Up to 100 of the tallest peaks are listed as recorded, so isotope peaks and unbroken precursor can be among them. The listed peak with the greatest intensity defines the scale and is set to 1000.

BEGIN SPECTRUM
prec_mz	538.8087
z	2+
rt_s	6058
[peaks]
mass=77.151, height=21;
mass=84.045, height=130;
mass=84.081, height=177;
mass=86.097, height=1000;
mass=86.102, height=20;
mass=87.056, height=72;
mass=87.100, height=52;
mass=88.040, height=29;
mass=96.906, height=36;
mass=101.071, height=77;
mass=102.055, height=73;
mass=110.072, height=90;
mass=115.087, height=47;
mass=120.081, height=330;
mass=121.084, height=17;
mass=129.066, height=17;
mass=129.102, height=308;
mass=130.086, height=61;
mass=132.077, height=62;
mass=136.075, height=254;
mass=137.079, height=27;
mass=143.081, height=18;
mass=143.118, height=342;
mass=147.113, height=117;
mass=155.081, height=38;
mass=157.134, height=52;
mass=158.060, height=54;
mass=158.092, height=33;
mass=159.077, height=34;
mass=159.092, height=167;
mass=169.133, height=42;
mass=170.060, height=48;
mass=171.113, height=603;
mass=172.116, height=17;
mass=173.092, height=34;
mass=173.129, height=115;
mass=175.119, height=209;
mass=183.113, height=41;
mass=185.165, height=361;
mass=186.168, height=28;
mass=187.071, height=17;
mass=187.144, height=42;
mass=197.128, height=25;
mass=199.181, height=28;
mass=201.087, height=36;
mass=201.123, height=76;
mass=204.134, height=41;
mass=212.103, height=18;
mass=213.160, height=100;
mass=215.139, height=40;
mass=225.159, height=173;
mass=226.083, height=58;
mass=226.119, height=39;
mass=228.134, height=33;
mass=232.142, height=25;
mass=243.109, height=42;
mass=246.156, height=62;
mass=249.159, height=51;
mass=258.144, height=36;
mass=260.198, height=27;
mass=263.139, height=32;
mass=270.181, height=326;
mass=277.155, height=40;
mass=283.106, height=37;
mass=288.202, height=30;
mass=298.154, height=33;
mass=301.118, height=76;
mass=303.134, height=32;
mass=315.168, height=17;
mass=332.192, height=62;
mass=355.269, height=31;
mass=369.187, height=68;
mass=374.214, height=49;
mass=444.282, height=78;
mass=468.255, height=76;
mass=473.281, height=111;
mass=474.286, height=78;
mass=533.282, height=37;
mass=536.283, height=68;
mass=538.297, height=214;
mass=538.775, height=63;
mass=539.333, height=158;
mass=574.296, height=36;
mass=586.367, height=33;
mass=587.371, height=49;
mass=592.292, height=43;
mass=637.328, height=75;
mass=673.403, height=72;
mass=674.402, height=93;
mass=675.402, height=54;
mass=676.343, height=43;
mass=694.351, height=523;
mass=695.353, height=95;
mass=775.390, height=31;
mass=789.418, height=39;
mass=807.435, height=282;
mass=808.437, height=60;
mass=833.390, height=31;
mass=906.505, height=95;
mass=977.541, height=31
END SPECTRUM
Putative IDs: {"VAVIGTGFGQK": "99%"}
Modified residues: none
Elemental formula: C49H81N13O14
Precursor error: +0.2 ppm
Intensity explained: 57%
Cleavages seen: 8 of 10
Precursor neutral mass: 1075.603 Da
Residues whose order the peaks leave open: G7-F8, G9-Q10
Assigned peaks:
147.113  y1
332.192  y3
536.283  y5
637.328  y6
694.351  y7
807.435  y8
906.505  y9
977.541  y10
171.113  b2
270.181  b3
129.102  y1-18
130.086  y1-17
258.144  y2-17
315.168  y3-17
676.343  y7-18
789.418  y8-18
143.118  a2
159.077  GT internal
185.165  VI-28 internal
213.160  VI internal
84.045  imm. Q-17
84.081  imm. K-17
86.097  imm. L/I
101.071  imm. Q
120.081  imm. F
87.100  imm. L/I 13C
121.084  imm. F 13C
172.116  b2 13C
186.168  VI-28 internal 13C
695.353  y7 13C
808.437  y8 13C
Further peaks fit a co-eluting peptide: WKDKPVALSIVQAR (3+, m/z 537.65): y1 175.119, y2 246.156, y3 374.214, y4 473.281, y5 586.367, y6 673.403

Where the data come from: The specimen is from Phormidium sp. OSCR. Cell pellets lysed in SDT buffer with bead beating and heating; FASP tryptic digestion; nanoLC on 50 cm PepMap C18 column, 260 min gradient, Q Exactive Plus Orbitrap; 13C/12C of peptides by Calis-p. The sample: material: cell pellet; treatment: 13C-bicarbonate (2% 13C); setting: stirred photobioreactor, 16:8 h light:dark. The proteins had been digested by trypsin. Fragmentation was carried out by HCD.